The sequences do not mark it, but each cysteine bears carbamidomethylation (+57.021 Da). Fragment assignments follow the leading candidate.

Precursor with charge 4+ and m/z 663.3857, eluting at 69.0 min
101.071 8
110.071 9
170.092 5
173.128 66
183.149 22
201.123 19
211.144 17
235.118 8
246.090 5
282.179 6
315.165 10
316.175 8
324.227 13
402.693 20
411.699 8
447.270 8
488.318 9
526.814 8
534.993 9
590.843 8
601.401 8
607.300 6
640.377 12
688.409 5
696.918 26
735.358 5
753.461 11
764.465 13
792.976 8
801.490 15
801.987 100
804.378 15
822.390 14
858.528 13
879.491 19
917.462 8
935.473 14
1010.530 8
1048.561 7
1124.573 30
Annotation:
ion	m/z
y2 +PR(+10.01)	282.18
y9 2+	526.81
y10 2+ +Q	590.84
y11 2+ +V	640.38
y12 2+ +L	696.92
y13 2+ +I	753.46
y14 2+ +P	801.99
y14 3+	534.99
y15 2+ +L	858.53
b2 +HP	235.12
b4 +VL	447.27
b5 +C	607.30
b6 +Q	735.36
b7 +S	822.39
b7 2+	411.70
b8 +L	935.47
b9 +L	1048.56
y12-NH3 2+	688.41
y14-H2O 2+	792.98
b3-H2O	316.18
b7-H2O	804.38
b7-H2O 2+	402.69
b8-H2O	917.46
int. SL-CO	173.13
int. LP-CO	183.15
int. SL	201.12
int. LP	211.14
int. LLP	324.23
imm Q	101.07
imm H	110.07
Putative peptide: HPVLCQSLLPILVQHITGPVR(+10.01)PR(+10.01)
Confidence: 0.99
PTMs: a heavy SILAC label on R21 and a heavy SILAC label on R23 | Chemical formula: C107[13C]12H200N28[15N]8O29S | Share of listed intensity explained: 80% | Cleavages seen: 13 of 22 | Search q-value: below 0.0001 | Source protein: Myb-binding protein 1A (MYBBP1A, Q9BQG0) | Protein positions: 1005-1027 | Neutral mass: 2649.514 Da | Residues the ladder does not order: H1-P2, V3-L4, H15-R21, P22-R23

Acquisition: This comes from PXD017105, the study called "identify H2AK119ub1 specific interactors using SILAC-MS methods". The origin of the sample is Homo sapiens. Conditions of this sample: strain: HEK293T; material: nuclear extract pull-down; extract: mononucleosome pull-down, in-gel digest; bait: H2AK119ub1 mononucleosome and unmodified H2A mononucleosome mixed. The protease here was trypsin. Fragment spectra were generated by HCD and measured on Q Exactive.